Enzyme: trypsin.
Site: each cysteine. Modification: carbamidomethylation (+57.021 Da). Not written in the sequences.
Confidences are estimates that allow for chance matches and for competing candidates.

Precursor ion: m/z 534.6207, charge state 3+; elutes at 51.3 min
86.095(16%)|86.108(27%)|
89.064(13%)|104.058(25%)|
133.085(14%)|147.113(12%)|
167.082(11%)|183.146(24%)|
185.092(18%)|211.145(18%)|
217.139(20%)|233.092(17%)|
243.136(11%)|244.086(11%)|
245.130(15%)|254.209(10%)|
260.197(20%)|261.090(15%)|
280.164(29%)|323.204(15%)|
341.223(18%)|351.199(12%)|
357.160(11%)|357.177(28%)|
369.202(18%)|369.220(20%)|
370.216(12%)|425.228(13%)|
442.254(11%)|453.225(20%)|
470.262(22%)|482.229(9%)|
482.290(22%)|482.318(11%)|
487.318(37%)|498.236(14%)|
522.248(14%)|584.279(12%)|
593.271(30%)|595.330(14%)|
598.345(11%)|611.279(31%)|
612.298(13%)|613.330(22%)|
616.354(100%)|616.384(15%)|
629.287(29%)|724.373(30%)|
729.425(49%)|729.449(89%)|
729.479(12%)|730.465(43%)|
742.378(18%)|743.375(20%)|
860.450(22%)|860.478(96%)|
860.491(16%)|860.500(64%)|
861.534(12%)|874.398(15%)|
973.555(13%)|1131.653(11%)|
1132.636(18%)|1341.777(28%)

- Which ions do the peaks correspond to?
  {"y(1) +K": 147.113, "y(2) +L": 260.197, "y(4) +NL": 487.318, "y(6) +LE": 729.449, "y(7) +M": 860.491, "y(10) +SAI": 1131.653, "y(12) +PL": 1341.777, "b(2) +EM": 261.090, "b(7)": 742.378, "b(6)-18": 611.279, "b(7)-18": 724.373, "a(2)": 233.092, "internal-LEN": 357.177, "internal-LENL": 470.262, "immonium L/I": 86.095}

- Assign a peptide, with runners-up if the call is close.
  EMPLSAIMLENLLK
Match confidence: 0.99

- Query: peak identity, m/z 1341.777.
  Identity of m/z 1341.777: y(12) - the last 12 residues (PLSAIMLENLLK), charge 1+.

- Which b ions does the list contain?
  b2 and b7.

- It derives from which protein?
  Flavin prenyltransferase UbiX (ubiX, O26011, Helicobacter pylori), residues 124 to 137.

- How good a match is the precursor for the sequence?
  Calculated m/z: 534.6262; error: -10.3 ppm.